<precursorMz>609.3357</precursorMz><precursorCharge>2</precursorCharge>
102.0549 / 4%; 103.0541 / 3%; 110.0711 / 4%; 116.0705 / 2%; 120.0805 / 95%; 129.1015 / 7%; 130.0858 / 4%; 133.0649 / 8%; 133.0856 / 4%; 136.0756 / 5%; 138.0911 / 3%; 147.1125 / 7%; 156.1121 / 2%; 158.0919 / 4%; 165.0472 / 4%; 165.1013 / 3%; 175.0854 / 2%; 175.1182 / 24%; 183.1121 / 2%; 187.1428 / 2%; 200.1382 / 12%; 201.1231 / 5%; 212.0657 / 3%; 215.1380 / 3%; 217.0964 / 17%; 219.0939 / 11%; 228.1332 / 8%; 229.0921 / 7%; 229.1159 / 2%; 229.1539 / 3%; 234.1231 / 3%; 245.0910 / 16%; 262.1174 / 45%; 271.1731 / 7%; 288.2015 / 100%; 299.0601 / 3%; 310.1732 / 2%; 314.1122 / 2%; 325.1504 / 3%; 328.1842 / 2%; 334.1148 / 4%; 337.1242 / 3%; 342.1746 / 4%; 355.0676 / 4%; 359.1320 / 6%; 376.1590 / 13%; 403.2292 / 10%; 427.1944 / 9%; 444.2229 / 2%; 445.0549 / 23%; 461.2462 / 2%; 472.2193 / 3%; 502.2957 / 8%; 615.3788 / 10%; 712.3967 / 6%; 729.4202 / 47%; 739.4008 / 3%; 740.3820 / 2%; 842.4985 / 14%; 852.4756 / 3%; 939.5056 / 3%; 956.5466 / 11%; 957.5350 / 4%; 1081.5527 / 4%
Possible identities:
1. FNNINLVDIR - near certain, 99%
PTMs: none
Monoisotopic mass: 1216.6564 Da
Error: +0.3 ppm
Share of listed intensity explained: 72%
Cleavages seen: 8 of 9
Precursor neutral mass: 1216.657 Da
Order not fixed by the main ion series: F1-N2
Annotated peaks: y1 +R (175.1182), y2 +I (288.2015), y3 +D (403.2292), y4 +V (502.2957), y5 +L (615.3788), y6 +N (729.4202), y7 +I (842.4985), y8 +N (956.5466), b2 +FN (262.1174), b3 +N (376.1590), y1-17 (158.0919), y2-17 (271.1731), y6-17 (712.3967), b2-17 (245.0910), b3-17 (359.1320), b4-17 (472.2193), a2 (234.1231), internal-NI-28 (200.1382), internal-DI-28 (201.1231), internal-NI (228.1332), internal-NN (229.0921), internal-DI (229.1159), internal-LVD (328.1842), internal-NNI (342.1746), Imm-F (120.0805)

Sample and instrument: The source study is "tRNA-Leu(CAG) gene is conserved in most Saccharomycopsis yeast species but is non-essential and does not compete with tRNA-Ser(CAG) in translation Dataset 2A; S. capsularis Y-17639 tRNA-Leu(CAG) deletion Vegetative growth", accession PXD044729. Taxon: Saccharomycopsis capsularis. Cells from YPD agar (3 days, 25°C) lysed and digested with LysC/trypsin using the Preomics iST kit (whole lysate or iST fractionation); C18 nanoLC with an ACN gradient; Q Exactive data-dependent top-12 HCD acquisition. The sample: strain: NRRL Y-17639; genotype: tRNA-Leu(CAG) deletion; material: cells; medium: YPD agar; time: 3 days vegetative growth. The peptides result from digestion with trypsin. The measurements were made on Q Exactive. Where isotope peaks gave a fragment's charge, it was converted to its singly charged m/z.